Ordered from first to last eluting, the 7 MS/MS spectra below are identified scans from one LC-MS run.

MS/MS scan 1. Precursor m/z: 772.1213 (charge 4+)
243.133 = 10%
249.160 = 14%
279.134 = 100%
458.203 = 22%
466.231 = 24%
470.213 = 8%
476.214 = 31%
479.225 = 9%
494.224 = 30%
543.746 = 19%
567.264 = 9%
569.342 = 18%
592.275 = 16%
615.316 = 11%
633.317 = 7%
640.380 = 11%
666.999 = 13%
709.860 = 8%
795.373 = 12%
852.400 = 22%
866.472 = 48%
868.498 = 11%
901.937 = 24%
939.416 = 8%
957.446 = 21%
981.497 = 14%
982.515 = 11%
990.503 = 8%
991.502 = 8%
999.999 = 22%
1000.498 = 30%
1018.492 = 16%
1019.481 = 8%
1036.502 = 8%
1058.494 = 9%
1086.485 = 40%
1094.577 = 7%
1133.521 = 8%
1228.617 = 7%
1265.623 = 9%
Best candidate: FPDRSPAGEEPVVNGDGEHLDPEAPISPR with an M+1 precursor (90%)
Mods: none; Calculated mass: 3083.4585 Da; Cleavages seen: 11 of 28; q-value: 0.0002; Order taken from the database: F1-E9, G15-H19, P22-E23, P25-R29
Fragment matches: 569.342: y5, 640.380: y6, 866.472: y8, 981.497: y9, 1094.577: y10, 795.373: y15(2+), 852.400: y16(2+), 901.937: y17(2+), 999.999: y19(2+), 666.999: y19(3+), 957.446: b9, 479.225: b9(2+), 1086.485: b10, 543.746: b10(2+), 592.275: b11(2+), 991.502: y19-NH3(2+), 939.416: b9-H2O, 470.213: b9-H2O(2+), 1058.494: a10, 1000.498: y19(2+) 13C

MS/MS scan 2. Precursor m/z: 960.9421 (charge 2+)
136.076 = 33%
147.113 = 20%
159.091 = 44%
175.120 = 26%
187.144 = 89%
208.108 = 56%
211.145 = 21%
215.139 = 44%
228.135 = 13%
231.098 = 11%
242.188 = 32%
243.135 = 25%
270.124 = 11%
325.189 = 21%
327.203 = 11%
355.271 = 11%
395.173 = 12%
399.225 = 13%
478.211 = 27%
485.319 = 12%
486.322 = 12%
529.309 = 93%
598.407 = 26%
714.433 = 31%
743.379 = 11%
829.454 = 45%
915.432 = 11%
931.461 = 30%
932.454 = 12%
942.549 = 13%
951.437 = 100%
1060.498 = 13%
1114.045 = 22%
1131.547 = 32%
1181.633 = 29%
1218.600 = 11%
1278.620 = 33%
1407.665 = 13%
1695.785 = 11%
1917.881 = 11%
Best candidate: QPWTEFAESAEDGPTVR with an M+1 precursor (90%)
Mods: none; Calculated mass: 1918.8697 Da; Cleavages seen: 7 of 16; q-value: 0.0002; Order taken from the database: Q1-T4, S9-D12, G13-V16
Fragment matches: 175.120: y1, 529.309: y5, 931.461: y9, 1060.498: y10, 1131.547: y11, 1278.620: y12, 1407.665: y13, 208.108: b2-H2O, 395.173: b3-NH3, 951.437: precursor-H2O(2+), 159.091: W immonium

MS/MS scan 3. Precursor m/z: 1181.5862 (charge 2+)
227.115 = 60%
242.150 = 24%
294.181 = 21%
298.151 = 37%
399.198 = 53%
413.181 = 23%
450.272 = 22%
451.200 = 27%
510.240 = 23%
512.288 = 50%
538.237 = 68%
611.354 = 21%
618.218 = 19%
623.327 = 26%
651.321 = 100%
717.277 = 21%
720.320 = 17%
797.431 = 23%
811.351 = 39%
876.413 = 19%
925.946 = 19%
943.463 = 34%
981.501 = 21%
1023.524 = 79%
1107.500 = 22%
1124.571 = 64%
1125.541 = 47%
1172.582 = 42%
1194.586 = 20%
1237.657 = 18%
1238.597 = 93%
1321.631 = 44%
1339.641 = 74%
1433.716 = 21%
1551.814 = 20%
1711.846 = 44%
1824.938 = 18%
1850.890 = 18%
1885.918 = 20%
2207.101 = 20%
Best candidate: TNGQHIC[+57.0215]GGSLITPEWVLTAAH (99%)
Mods: carbamidomethylation on C7; Calculated mass: 2361.1536 Da; Cleavages seen: 14 of 21; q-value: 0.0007; Order taken from the database: T1-Q4, G8-L11, P14-E15
Fragment matches: 227.115: y2, 298.151: y3, 399.198: y4, 512.288: y5, 611.354: y6, 797.431: y7, 1023.524: y9, 1124.571: y10, 1237.657: y11, 1551.814: y15, 1711.846: y16, 1824.938: y17, 981.501: y18(2+), 538.237: b5, 651.321: b6, 811.351: b7, 1238.597: b12, 1339.641: b13, 876.413: b16(2+), 1850.890: b17, 925.946: b17(2+), 2207.101: b21, 1107.500: b11-H2O, 1321.631: b13-H2O, 510.240: a5, 623.327: a6, 1172.582: precursor-H2O(2+), 413.181: PEW internal

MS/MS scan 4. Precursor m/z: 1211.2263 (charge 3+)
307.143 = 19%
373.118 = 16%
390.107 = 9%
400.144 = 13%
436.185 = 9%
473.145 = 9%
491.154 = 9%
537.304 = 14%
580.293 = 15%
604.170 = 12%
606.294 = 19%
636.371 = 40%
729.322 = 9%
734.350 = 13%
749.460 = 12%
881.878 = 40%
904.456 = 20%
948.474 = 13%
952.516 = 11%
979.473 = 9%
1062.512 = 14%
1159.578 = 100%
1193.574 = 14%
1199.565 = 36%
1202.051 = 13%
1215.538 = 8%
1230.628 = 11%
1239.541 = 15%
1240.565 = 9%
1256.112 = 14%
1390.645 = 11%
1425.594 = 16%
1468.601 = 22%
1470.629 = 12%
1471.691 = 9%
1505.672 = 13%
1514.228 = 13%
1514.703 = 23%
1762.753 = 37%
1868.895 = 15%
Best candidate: NDC[+57.0215]TLSDNSLLPKPVDVPC[+57.0215]DC[+57.0215]APGTGLQGLEC[+57.0215]K with an M+1 precursor (98%)
Mods: carbamidomethylation on C3, carbamidomethylation on C19, carbamidomethylation on C21 and carbamidomethylation on C32; Calculated mass: 3629.6470 Da; Cleavages seen: 14 of 32; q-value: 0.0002; Order taken from the database: N1-C3, S6-L10, P12-V17, P18-C19, C21-A22, P23-T25, G26-L27, G29-L30, C32-K33
Fragment matches: 307.143: y2, 436.185: y3, 606.294: y5, 734.350: y6, 904.456: y8, 1159.578: y11, 580.293: y11(2+), 1390.645: y13, 1505.672: y14, 1762.753: y16, 881.878: y16(2+), 1199.565: y22(2+), 1256.112: y23(2+), 1514.228: y28(2+), 390.107: b3, 491.154: b4, 1868.895: b17, 473.145: b4-H2O, 1215.538: b11-H2O, 373.118: PC[+57.0215]D internal, 537.304: PKPVD internal, 636.371: PKPVDV internal

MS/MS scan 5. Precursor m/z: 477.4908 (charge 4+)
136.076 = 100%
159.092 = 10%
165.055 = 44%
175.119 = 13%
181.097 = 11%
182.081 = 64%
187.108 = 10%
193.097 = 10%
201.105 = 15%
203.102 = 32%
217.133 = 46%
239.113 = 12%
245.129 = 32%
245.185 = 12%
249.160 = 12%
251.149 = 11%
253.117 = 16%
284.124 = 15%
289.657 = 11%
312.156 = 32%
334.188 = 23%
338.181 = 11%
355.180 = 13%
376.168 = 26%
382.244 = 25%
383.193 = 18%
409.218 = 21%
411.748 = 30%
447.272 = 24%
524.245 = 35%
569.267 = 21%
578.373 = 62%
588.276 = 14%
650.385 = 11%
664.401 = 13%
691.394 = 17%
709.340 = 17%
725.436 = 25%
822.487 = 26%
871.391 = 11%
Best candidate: THVYSPADVADIIDYAR with an M+1 precursor (90%)
Mods: none; Calculated mass: 1904.9268 Da; Cleavages seen: 7 of 16; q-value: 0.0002; Order taken from the database: T1-H2, Y4-S5, P6-D8, V9-I13, Y15-A16
Fragment matches: 175.119: y1, 409.218: y3, 524.245: y4, 239.113: b2, 338.181: b3, 588.276: b5, 871.391: b8, 284.124: PAD internal, 383.193: PADV internal, 136.076: Y immonium

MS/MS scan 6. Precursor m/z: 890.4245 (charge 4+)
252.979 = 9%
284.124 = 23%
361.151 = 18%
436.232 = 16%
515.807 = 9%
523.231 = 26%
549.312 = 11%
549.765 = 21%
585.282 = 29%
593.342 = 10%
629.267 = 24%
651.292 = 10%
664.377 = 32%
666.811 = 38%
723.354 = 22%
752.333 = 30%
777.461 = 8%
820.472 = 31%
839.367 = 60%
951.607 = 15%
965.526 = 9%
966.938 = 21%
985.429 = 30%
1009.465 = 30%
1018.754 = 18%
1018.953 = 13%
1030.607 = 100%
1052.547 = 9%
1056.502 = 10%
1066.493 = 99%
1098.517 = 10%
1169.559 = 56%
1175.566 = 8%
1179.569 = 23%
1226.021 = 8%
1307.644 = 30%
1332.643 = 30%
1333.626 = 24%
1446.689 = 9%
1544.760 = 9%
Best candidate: HAGYAEIDQLAYLVSSLC[+57.0215]C[+57.0215]VGALGGLSTQSTC[+57.0215]R with an M+1 precursor (90%)
Mods: carbamidomethylation on C18, carbamidomethylation on C19 and carbamidomethylation on C32; Calculated mass: 3556.6749 Da; Cleavages seen: 15 of 32; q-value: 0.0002; Order taken from the database: H1-E6, I7-Q9, S15-V20, G21-A22, G25-L26, S30-R33
Fragment matches: 523.231: y4, 651.292: y5, 752.333: y6, 839.367: y7, 1009.465: y9, 1066.493: y10, 1179.569: y11, 1307.644: y13, 629.267: b6, 985.429: b9, 1098.517: b10, 549.765: b10(2+), 1169.559: b11, 585.282: b11(2+), 1332.643: b12, 666.811: b12(2+), 723.354: b13(2+), 1544.760: b14, 361.151: SLC[+57.0215] internal

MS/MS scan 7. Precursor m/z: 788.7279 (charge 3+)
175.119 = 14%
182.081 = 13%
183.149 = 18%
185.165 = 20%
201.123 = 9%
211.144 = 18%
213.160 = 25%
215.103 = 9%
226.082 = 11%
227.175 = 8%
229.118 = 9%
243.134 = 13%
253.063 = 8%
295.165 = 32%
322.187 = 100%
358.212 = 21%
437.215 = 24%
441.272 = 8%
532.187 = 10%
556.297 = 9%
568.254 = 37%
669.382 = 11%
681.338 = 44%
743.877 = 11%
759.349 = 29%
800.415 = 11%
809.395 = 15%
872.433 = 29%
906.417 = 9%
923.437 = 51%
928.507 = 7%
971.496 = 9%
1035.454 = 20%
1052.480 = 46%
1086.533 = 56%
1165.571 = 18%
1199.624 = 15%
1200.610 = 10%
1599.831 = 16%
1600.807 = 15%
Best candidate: [+43.0058]-TEEEKVIVDILENQLMDFR (90%)
Mods: carbamylation on the N-terminus; Calculated mass: 2363.1679 Da; Cleavages seen: 14 of 18; Order taken from the database: T1-E4, K5-V6
Fragment matches: 175.119: y1, 322.187: y2, 437.215: y3, 568.254: y4, 681.338: y5, 809.395: y6, 923.437: y7, 1052.480: y8, 1165.571: y9, 532.187: b4, 759.349: b6, 872.433: b7, 971.496: b8, 1086.533: b9, 1199.624: b10, 906.417: y7-NH3, 1035.454: y8-NH3, 185.165: VI-CO internal, 201.123: DI-CO internal, 213.160: VI internal, 215.103: VD internal, 227.175: IL internal, 229.118: DI internal, 243.134: LE internal, 441.272: IVDI internal

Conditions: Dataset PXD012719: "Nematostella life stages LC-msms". The material is from Nematostella vectensis. Peptides were produced with trypsin as the protease. The instrument in this experiment was Q Exactive; ions were fragmented by HCD.